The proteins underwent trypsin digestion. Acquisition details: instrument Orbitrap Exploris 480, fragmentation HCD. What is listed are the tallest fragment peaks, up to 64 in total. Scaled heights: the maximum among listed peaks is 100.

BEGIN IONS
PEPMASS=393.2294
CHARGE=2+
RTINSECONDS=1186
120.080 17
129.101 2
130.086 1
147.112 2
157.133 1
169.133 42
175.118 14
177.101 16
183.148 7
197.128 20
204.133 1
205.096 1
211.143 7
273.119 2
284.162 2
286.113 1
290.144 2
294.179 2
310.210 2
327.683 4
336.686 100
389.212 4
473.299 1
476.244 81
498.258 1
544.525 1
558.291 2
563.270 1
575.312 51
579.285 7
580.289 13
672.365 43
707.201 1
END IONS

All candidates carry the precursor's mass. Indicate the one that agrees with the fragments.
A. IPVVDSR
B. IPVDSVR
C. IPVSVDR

Chosen: C (IPVSVDR). Matched b and y ions by option: 7 for A, 7 for B and 9 for C.

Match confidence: 0.99
Explained peaks: 169.133 (PV-CO internal) | 175.118 (y1) | 183.148 (a2) | 197.128 (PV internal) | 211.143 (b2) | 273.119 (y2-NH3) | 284.162 (PVS internal) | 290.144 (y2) | 310.210 (b3) | 327.683 (y6-H2O++) | 336.686 (y6++) | 389.212 (y3) | 476.244 (y4) | 558.291 (y5-NH3) | 575.312 (y5) | 672.365 (y6)